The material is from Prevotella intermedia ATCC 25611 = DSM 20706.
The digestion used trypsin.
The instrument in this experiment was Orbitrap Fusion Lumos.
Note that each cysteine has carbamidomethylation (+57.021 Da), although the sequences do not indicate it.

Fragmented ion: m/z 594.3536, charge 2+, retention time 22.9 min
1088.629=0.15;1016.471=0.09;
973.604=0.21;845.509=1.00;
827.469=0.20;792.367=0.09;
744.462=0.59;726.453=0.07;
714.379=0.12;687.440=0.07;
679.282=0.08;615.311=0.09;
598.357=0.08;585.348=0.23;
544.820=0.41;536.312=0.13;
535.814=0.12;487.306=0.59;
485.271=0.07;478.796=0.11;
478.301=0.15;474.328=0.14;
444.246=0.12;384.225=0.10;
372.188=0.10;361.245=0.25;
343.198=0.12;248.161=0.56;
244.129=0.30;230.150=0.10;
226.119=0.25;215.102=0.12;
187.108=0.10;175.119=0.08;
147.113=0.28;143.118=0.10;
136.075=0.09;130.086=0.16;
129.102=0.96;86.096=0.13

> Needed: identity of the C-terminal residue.
K, that is, lysine.

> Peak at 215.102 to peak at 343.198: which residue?
Gap of 128.096 observed, consistent with residue mass 128.095 for lysine (K).

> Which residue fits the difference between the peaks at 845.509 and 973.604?
It works out to 128.095, which fits lysine (K) (residue mass 128.095).

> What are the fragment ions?
147.113 y1 | 248.161 y2 | 361.245 y3 | 474.328 y4 | 687.440 y6 | 744.462 y7 | 845.509 y8 | 973.604 y9 | 487.306 y9++ | 1088.629 y10 | 544.820 y10++ | 215.102 b2 | 343.198 b3 | 444.246 b4 | 615.311 b6 | 714.379 b7 | 827.469 b8 | 129.102 y1-H2O | 130.086 y1-NH3 | 230.150 y2-H2O | 726.453 y7-H2O | 478.301 y9-H2O++ | 478.796 y9-NH3++ | 535.814 y10-H2O++ | 187.108 a2 | 585.348 parent-H2O++ | 244.129 int(DK) | 372.188 int(TGNV) | 384.225 int(GNVL) | 86.096 imm(L/I) | 536.312 y10-H2O++ iso1

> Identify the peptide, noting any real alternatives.
VDKTGNVLITK (90%)